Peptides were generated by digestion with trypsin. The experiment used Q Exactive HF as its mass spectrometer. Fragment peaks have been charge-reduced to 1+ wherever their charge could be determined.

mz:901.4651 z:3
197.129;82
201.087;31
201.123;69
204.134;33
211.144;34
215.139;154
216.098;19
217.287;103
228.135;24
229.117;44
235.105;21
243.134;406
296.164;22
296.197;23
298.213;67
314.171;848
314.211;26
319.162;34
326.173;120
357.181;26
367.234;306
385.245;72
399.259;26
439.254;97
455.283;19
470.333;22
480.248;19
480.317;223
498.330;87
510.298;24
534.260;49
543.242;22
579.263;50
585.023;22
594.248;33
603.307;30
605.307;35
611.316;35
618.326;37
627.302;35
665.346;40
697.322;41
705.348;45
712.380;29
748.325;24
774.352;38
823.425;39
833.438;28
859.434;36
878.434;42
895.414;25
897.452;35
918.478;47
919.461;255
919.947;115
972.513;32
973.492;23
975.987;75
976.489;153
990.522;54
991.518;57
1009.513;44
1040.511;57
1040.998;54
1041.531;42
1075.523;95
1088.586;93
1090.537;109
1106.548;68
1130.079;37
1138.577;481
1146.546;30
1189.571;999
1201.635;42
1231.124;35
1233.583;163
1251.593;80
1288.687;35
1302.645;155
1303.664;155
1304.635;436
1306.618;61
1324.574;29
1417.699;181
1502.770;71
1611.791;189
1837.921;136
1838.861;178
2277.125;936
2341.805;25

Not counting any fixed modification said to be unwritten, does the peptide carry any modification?
Yes - carbamidomethylation on H11.

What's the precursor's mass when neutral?
It is 2701.373 Da, since (m/z − 1.00728) × 3 gives that value.

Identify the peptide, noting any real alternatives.
- IEALPVELPEH(+57.02)IASASFETFAFAR - 85%
- none of these - 15%

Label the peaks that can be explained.
712.38: y6
1075.52: y9
1146.55: y10
1233.58: y11
1304.64: y12
1417.70: y13
1611.79: y14
1837.92: y16
919.46: y16++
975.99: y17++
1040.51: y18++
1138.58: y20++
243.13: b2
314.17: b3
823.43: y7-H2O
1130.08: y20-NH3++
296.16: b3-H2O
215.14: a2
326.17: int PVE
439.25: int LPVE
605.31: int PEH(+57.02)IA
665.35: int PVELPE
976.49: y17++ isotope

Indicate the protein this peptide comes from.
Vitellogenin 2 (vtg2, Q1MTC4), residues 897 to 920.

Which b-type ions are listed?
b2 and b3.

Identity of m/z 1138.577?
The peak at m/z 1138.577 is the ion y20++, which here means the last 20 residues (PVELPEHIASASFETFAFAR), charge 2+.